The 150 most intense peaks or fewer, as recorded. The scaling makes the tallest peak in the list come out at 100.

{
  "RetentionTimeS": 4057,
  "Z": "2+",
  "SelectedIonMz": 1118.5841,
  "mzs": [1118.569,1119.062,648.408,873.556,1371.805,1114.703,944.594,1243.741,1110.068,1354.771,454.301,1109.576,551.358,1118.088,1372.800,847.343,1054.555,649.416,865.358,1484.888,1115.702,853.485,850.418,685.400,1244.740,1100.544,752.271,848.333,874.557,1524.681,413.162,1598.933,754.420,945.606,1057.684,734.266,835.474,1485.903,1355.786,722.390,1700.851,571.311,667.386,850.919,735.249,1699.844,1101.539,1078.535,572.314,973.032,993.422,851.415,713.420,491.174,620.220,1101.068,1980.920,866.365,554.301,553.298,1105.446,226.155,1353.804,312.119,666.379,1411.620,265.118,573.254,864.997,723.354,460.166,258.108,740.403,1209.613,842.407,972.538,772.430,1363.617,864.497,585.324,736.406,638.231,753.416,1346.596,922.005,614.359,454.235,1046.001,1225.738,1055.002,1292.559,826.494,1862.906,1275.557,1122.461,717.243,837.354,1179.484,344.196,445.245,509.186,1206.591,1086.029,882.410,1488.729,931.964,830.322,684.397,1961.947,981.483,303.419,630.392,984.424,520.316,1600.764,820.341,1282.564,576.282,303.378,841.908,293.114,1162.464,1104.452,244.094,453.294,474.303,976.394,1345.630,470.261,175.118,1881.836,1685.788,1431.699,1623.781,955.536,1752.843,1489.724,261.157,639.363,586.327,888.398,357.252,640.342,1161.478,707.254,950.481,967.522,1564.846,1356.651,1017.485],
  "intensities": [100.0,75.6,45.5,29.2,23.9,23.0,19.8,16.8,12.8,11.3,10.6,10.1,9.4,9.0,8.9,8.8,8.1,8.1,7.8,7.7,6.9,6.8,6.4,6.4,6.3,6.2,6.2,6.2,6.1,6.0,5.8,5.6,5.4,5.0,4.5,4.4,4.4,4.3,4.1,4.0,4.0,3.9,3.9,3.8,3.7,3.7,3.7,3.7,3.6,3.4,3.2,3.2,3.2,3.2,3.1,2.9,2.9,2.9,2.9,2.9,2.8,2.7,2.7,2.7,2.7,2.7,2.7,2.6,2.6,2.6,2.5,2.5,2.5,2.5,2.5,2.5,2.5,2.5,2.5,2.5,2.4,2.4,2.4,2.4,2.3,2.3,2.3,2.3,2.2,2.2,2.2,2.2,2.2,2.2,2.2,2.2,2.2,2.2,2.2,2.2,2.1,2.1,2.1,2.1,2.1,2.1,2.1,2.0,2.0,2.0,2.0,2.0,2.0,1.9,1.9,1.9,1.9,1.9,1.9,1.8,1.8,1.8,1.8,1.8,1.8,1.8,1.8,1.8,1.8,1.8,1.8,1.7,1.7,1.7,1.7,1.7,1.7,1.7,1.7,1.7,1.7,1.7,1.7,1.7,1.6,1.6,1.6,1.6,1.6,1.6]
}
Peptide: EYTDENIQEGLAPKPPPPIK
Certainty: high
PTMs: none
Chemical formula: C101H158N24O33
Theoretical neutral mass: 2235.1423 Da
Precursor error: +5.1 ppm
Explained intensity: 46%
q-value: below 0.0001
Protein match: Mediator of RNA polymerase II transcription subunit 7 (MED7, O43513)
Protein's organism: Homo sapiens
Neutral mass: 2235.154 Da
Marked peaks: 226.155 is PK internal | 244.094 is EN internal | 258.108 is QE internal | 265.118 is a2 | 293.114 is b2 | 357.252 is y3 | 454.301 is y4 | 460.166 is TDEN internal | 491.174 is b4-H2O | 509.186 is b4 | 551.358 is y5 | 620.220 is b5-H2O | 638.231 is b5 | 648.408 is y6 | 649.416 is y6 isotope | 734.266 is b6-H2O | 735.249 is b6-NH3 | 752.271 is b6 | 847.343 is b7-H2O | 848.333 is b7-NH3 | 864.497 is y16 2+ | 864.997 is y16 2+ isotope | 865.358 is b7 | 866.365 is b7 isotope | 873.556 is y8 | 874.557 is y8 isotope | 922.005 is y17 2+ | 944.594 is y9 | 972.538 is y18 2+ | 973.032 is y18 2+ isotope | 976.394 is b8-NH3 | 993.422 is b8 | 1057.684 is y10 | 1104.452 is b9-H2O | 1105.446 is b9-NH3 | 1109.576 is p-H2O 2+ | 1114.703 is y11 | 1115.702 is y11 isotope | 1122.461 is b9 | 1161.478 is b10-H2O | 1162.464 is b10-NH3 | 1179.484 is b10 | 1225.738 is y12-H2O | 1243.741 is y12 | 1244.740 is y12 isotope | 1275.557 is b11-NH3 | 1292.559 is b11 | 1346.596 is b12-NH3 | 1353.804 is y13-H2O | 1354.771 is y13-NH3 | 1355.786 is y13-NH3 isotope | 1363.617 is b12 | 1371.805 is y13 | 1372.800 is y13 isotope | 1484.888 is y14 | 1485.903 is y14 isotope | 1598.933 is y15 | 1685.788 is b15 | 1862.906 is b17-NH3

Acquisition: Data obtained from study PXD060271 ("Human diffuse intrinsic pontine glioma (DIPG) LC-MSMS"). The sample originates from Homo sapiens. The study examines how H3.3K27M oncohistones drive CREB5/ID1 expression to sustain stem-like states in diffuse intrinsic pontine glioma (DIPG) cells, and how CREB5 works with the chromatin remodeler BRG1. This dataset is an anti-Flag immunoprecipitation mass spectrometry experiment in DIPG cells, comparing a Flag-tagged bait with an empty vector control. Proteolysis: trypsin. Instrument: Q Exactive HF; fragmentation: HCD.